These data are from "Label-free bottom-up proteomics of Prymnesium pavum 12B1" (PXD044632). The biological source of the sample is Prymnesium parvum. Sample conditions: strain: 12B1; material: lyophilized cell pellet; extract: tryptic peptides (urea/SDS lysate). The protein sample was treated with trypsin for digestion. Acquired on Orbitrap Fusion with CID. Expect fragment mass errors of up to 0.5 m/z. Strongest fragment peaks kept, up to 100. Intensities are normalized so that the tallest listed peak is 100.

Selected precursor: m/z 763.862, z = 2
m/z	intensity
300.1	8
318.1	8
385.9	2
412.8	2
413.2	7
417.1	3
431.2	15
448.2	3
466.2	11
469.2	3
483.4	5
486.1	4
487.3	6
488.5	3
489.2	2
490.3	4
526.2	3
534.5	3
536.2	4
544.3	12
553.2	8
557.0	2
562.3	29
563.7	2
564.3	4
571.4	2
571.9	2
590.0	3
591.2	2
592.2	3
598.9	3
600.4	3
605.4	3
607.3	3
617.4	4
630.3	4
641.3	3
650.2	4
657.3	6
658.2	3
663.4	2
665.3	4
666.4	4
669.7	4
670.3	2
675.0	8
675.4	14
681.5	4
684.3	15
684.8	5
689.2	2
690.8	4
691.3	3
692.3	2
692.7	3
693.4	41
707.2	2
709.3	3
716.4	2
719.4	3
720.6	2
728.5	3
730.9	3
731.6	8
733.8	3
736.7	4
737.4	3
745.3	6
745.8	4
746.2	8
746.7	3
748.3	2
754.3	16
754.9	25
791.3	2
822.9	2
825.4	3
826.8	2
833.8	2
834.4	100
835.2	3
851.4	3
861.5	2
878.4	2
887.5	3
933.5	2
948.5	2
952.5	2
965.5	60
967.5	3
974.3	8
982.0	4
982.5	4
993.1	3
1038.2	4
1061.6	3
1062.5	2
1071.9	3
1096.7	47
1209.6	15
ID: STEIMMPALSSTMK
Conf.: confident
Chemical formula: C63H111N15O22S3 | Theoretical neutral mass: 1525.7190 Da | Source protein: Dihydrolipoamide acetyltransferase component of pyruvate dehydrogenase complex (AB1Y20_011740, A0AB34II98) | Location: 41-54 | Species: Prymnesium parvum | Observed mass: 1525.709 Da | Termini: one end was not made by the enzyme | Order not shown by the fragments: S1-E3, S11-K14
Labelled peaks: 466.2 = y4 | 553.2 = y5 | 666.4 = y6 | 737.4 = y7 | 834.4 = y8 | 965.5 = y9 | 1096.7 = y10 | 1209.6 = y11 | 318.1 = b3 | 431.2 = b4 | 562.3 = b5 | 693.4 = b6 | 1061.6 = b10 | 536.2 = y5-NH3 | 719.4 = y7-H2O | 300.1 = b3-H2O | 413.2 = b4-H2O | 544.3 = b5-H2O | 675.4 = b6-H2O | 665.3 = a6 | 754.9 = precursor-H2O²⁺ | 835.2 = y8 M+1 | 1062.5 = b10 M+1